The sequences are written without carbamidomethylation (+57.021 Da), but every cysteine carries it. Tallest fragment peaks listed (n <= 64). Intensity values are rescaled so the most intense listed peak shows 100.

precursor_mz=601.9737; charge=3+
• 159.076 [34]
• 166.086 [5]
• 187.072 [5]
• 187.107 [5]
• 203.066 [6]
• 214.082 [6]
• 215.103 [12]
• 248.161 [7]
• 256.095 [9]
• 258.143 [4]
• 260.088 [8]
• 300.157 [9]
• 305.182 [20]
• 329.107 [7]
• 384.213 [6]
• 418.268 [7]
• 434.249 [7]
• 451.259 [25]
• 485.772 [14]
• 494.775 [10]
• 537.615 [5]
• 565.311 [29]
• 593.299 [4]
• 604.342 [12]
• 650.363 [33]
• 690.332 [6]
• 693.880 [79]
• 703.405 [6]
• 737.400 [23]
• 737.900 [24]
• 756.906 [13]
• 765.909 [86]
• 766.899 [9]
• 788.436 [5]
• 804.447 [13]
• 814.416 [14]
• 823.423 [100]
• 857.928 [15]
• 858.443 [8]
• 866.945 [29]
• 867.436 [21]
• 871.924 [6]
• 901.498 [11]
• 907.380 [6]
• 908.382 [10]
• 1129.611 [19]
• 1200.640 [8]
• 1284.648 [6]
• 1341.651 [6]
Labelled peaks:
* 248.161 = y2+
* 305.182 = y3+
* 418.268 = y4+
* 1129.611 = y10+
* 565.311 = y10++
* 1200.640 = y11+
* 650.363 = y12++
* 693.880 = y13++
* 737.400 = y14++
* 765.909 = y15++
* 823.423 = y16++
* 866.945 = y17++
* 159.076 = b2+
* 756.906 = y15-H2O++
* 814.416 = y16-H2O++
* 857.928 = y17-H2O++
* 256.095 = b3-H2O+
* 187.107 = int(SV)
* 203.066 = int(SD)
* 258.143 = int(SVA)
* 260.088 = int(SDG)
* 737.900 = y14++ 13C
Peptide: ASDGSSVAPSREELLGTK
Estimated probability: 0.99
Other possibilities: none
Modifications: none | Formula: C74H126N22O30 | Matched intensity: 70%

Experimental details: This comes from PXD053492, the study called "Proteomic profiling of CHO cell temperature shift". Source organism: Cricetulus griseus. Conditions of this sample: strain: CHO-K1 (monoclonal antibody producing); material: cells; medium: SFM-II; treatment: 37 °C (no shift). Proteolysis: trypsin. MS2 spectra: HCD, acquired on Orbitrap Eclipse.